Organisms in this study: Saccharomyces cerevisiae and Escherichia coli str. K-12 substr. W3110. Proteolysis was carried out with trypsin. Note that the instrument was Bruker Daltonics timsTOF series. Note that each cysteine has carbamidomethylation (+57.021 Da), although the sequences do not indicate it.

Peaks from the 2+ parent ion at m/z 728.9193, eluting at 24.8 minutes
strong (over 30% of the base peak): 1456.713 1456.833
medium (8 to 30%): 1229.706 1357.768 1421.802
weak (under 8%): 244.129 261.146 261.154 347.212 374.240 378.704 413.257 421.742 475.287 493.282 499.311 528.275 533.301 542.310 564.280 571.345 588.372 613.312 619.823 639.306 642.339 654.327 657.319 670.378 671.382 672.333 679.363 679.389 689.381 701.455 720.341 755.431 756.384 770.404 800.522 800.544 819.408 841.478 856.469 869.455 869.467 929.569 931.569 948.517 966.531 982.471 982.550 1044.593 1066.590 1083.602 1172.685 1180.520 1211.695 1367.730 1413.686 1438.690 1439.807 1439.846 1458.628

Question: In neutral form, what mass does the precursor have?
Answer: 1455.824 Da, i.e. (m/z − 1.00728) × 2.

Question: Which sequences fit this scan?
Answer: {"VQGKDEVILTLNK": 0.99}

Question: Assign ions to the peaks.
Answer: 261.15 y2, 374.24 y3, 475.29 y4, 588.37 y5, 701.46 y6, 800.52 y7, 929.57 y8, 1044.59 y9, 1172.69 y10, 1229.71 y11, 1357.77 y12, 679.39 y12++, 413.26 b4, 528.28 b5, 657.32 b6, 756.38 b7, 378.70 b7++, 869.47 b8, 982.55 b9, 1083.60 b10, 542.31 b10++, 244.13 y2-NH3, 571.35 y5-NH3, 1211.70 y11-H2O, 670.38 y12-H2O++, 639.31 b6-H2O, 1066.59 b10-NH3, 533.30 b10-H2O++, 841.48 a8, 1456.83 precursor